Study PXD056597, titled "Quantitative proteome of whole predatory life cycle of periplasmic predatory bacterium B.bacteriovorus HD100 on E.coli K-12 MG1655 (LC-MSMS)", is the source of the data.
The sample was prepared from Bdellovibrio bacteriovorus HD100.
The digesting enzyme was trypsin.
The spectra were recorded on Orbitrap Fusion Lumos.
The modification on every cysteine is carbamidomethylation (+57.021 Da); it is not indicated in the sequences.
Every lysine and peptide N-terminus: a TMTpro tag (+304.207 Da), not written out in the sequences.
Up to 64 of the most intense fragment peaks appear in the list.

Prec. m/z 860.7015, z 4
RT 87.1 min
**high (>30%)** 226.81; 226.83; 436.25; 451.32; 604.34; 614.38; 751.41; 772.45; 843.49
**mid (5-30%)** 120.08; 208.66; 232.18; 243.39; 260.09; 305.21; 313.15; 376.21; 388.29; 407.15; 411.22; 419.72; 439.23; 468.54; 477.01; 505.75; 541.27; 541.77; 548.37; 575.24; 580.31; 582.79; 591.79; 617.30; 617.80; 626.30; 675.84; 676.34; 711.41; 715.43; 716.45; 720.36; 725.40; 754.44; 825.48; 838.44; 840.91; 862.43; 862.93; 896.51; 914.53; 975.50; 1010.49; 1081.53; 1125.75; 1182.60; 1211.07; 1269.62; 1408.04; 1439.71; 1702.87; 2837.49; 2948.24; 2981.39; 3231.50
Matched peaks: y1 at 451.32 | y2 at 614.38 | y3 at 715.43 | y4 at 772.45 | y5 at 843.49 | y6 at 914.53 | b1 at 436.25 | b3 at 604.34 | b4 at 751.41 | b5 at 838.44 | b7 at 1010.49 | b8 at 1081.53 | b12 at 1439.71 | y4-H2O at 754.44 | y5-H2O at 825.48 | y6-H2O at 896.51 | internal SGD at 260.09 | internal FSGD at 407.15 | internal PAFSGD at 575.24 | F immonium at 120.08 | tag ion at 305.21
Call: MPAFSGDATSVAGTTALTLADSGVAAGTYK [almost certain, 99%]
PTMs: only the fixed ones; Chemical formula: C138[13C]14H245N33[15N]4O50S; Calculated mass: 3438.7838 Da; Explained intensity: 47%; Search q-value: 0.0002; Observed mass: 3438.777 Da; Order not fixed by the main ion series: P2-A3, G6-D7, T9-A12, G13-V24